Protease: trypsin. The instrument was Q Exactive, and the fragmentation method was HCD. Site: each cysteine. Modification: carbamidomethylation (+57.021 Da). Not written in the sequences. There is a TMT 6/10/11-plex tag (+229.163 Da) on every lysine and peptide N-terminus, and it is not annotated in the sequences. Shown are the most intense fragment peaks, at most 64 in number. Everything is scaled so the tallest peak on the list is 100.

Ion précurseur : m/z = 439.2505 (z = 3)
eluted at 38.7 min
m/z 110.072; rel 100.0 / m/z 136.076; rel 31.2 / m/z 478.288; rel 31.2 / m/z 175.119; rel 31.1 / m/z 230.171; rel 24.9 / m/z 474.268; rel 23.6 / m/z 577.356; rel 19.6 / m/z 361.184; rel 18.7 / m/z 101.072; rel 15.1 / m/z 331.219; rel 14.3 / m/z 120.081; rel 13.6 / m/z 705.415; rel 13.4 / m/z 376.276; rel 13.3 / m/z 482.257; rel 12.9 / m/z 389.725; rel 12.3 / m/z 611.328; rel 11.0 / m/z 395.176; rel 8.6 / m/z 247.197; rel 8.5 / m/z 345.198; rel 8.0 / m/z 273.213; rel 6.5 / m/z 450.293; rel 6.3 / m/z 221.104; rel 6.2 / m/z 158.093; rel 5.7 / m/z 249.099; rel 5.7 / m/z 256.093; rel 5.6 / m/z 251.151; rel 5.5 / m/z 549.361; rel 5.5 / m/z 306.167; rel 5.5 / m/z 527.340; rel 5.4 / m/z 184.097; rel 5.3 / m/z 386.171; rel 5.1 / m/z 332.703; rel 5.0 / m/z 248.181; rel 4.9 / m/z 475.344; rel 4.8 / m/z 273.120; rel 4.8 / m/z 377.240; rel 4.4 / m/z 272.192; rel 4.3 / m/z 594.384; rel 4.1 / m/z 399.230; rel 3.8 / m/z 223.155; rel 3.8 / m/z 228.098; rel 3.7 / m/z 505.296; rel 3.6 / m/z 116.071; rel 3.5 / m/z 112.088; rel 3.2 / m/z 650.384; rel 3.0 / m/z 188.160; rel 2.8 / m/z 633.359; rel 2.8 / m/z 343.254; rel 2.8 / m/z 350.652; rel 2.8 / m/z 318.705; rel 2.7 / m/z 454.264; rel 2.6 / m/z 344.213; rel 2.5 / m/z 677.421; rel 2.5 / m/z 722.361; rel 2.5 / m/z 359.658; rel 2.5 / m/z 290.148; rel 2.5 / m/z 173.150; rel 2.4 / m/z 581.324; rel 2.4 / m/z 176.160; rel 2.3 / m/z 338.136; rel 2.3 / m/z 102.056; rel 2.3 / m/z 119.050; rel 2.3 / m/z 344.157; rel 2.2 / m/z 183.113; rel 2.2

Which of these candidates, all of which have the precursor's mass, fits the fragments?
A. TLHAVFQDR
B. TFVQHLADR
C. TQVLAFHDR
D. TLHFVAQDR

TFVQHLADR, option B.

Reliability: confident, 99%
Assigned peaks: 175.119 y1, 290.148 y2, 361.184 y3, 474.268 y4, 611.328 y5, 306.167 y5++, 331.219 b1, 478.288 b2, 577.356 b3, 705.415 b4, 158.093 y1-NH3, 273.120 y2-NH3, 344.157 y3-NH3, 722.361 y6-NH3, 450.293 a2, 549.361 a3, 677.421 a4, 223.155 int(HL-CO), 251.151 int(HL), 101.072 imm. Q, 110.072 imm. H, 112.088 imm. R-NH3, 120.081 imm. F, 230.171 intact tag